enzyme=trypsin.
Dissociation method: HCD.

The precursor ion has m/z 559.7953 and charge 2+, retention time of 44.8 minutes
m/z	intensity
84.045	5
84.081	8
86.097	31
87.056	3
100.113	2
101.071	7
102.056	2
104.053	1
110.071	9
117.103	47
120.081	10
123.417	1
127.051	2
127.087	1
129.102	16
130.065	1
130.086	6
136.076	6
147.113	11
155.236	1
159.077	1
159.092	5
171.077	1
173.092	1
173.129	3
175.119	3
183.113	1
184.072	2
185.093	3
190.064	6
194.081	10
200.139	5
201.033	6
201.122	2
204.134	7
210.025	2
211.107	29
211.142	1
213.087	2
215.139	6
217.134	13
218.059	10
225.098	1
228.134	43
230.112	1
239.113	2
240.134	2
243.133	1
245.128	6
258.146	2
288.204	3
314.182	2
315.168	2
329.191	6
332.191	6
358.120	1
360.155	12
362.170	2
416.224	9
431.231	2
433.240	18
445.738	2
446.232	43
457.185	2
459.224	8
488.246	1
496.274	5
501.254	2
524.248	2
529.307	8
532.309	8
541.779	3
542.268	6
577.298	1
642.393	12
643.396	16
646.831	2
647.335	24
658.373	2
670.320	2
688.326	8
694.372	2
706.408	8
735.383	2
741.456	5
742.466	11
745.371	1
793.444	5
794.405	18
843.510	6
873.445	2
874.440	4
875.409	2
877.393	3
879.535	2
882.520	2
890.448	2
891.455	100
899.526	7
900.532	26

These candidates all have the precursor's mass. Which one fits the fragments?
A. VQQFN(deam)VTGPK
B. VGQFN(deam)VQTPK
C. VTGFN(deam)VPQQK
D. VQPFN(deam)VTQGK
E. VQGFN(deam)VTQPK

D, i.e. VQPFN(deam)VTQGK.

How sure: almost certain
Fragment assignments: 84.045 (Q-NH3 immonium); 84.081 (K-NH3 immonium); 101.071 (Q immonium); 120.081 (F immonium); 129.102 (y1-H2O); 130.086 (y1-NH3); 147.113 (y1); 173.129 (int. VT-CO); 183.113 (int. VT-H2O); 200.139 (a2); 201.122 (int. VT); 204.134 (y2); 211.107 (b2-NH3); 217.134 (int. PF-CO); 228.134 (b2); 230.112 (int. TQ); 245.128 (int. PF); 258.146 (y5-NH3++); 314.182 (y3-H2O); 315.168 (y3-NH3); 332.191 (y3); 360.155 (int. PFN(deam)); 362.170 (int. FN(deam)V); 433.240 (y4); 446.232 (y8++); 459.224 (int. PFN(deam)V); 501.254 (y9-H2O++); 532.309 (y5); 647.335 (y6); 688.326 (int. PFN(deam)VTQ); 794.405 (y7); 873.445 (y8-H2O); 891.455 (y8)